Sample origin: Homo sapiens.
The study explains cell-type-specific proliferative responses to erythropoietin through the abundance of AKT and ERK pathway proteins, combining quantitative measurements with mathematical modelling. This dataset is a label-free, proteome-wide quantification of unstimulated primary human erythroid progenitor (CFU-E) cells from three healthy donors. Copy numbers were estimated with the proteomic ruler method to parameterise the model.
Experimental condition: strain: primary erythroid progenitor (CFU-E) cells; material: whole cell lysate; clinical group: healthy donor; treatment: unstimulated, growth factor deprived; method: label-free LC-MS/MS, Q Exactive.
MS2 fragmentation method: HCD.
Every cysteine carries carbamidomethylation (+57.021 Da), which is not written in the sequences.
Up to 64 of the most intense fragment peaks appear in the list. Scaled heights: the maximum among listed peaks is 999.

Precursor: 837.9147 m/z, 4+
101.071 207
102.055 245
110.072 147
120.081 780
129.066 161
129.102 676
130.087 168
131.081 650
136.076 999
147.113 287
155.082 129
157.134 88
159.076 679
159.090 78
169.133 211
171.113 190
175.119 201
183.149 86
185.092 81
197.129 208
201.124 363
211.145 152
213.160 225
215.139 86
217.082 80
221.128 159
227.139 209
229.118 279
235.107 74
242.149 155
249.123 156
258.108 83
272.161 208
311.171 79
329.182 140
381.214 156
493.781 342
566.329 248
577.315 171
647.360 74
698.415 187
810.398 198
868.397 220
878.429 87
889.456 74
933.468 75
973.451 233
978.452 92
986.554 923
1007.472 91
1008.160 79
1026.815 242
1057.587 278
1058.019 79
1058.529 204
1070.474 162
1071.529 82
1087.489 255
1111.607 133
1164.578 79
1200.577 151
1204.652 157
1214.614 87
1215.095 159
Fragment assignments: 101.071 (int GA-CO), 102.055 (imm E), 110.072 (imm H), 120.081 (imm F), 129.066 (int GA), 129.102 (y1-H2O), 130.087 (y1-NH3), 131.081 (a2), 136.076 (imm Y), 147.113 (y1), 159.076 (b2), 171.113 (int LG), 197.129 (int TL-H2O), 213.160 (int LV), 215.139 (int TL), 235.107 (int FS), 242.149 (int ALG), 258.108 (int GAE), 272.161 (b3), 311.171 (b4-H2O), 329.182 (b4), 381.214 (y3), 566.329 (y5), 810.398 (y7), 973.451 (y8), 1007.472 (y26 3+), 1058.019 (y18 2+), 1070.474 (y9-NH3), 1087.489 (y9), 1200.577 (y10), 1214.614 (y21 2+)
Hits: {"SALGAEDNYTLVSHLIATEYLNYEDGKFSK": "90%"}
Theoretical neutral mass: 3347.6198 Da
Error: +3.0 ppm
Bonds covered: 12 of 29
Organism: Homo sapiens